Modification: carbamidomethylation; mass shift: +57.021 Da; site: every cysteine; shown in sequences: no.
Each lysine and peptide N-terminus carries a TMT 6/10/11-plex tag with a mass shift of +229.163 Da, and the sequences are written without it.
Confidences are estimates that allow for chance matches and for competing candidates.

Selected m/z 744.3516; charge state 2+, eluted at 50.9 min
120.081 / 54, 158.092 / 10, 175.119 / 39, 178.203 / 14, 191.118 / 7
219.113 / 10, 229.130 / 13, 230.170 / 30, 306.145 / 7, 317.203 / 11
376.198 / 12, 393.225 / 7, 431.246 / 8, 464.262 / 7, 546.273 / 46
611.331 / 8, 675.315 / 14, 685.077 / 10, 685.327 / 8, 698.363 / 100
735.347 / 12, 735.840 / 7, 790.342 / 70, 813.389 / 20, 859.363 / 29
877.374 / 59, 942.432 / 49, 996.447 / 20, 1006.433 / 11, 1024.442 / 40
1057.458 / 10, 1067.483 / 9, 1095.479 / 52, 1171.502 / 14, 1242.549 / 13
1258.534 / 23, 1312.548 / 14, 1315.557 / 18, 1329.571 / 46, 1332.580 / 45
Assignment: SNDEDSFAFAR (confidence 0.99)
Modifications: only the fixed ones
Theoretical neutral mass: 1486.6891 Da
Precursor error: -0.3 ppm
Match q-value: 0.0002
Protein: Cystathionine beta-synthase (Cbs, Q91WT9)
Location: 323-333
Species: Mus musculus
Observed mass: 1486.689 Da
Residues whose order the peaks leave open: none
Matched peaks: y1 +R = 175.119; y3 +FA = 393.225; y4 +A = 464.262; y5 +F = 611.331; y6 +S = 698.363; y7 +D = 813.389; y8 +E = 942.432; y9 +D = 1057.458; y10 +N = 1171.502; b1 +S = 317.203; b2 +N = 431.246; b3 +D = 546.273; b4 +E = 675.315; b5 +D = 790.342; b6 +S = 877.374; b7 +F = 1024.442; b8 +A = 1095.479; b9 +F = 1242.549; y1-NH3 = 158.092; y2-NH3 = 229.130; y3-NH3 = 376.198; b6-H2O = 859.363; b7-H2O = 1006.433; a7 = 996.447; a8 = 1067.483; precursor-H2O++ = 735.347; precursor-NH3++ = 735.840; int(FA-CO) = 191.118; int(FA) = 219.113; int(SFA) = 306.145; Imm-F = 120.081; tag ion = 230.170

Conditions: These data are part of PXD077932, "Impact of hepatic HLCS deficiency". The sample originates from Mus musculus. Sample conditions: run type: fraction series; material: liver; genotype: Hlcs floxed; time: 24 h fasted; tmt mix: eGFP-injected control and iCre-injected Hlcs liver knockout; fraction: 11. Digested with trypsin. These are HCD spectra acquired on Orbitrap Fusion Lumos.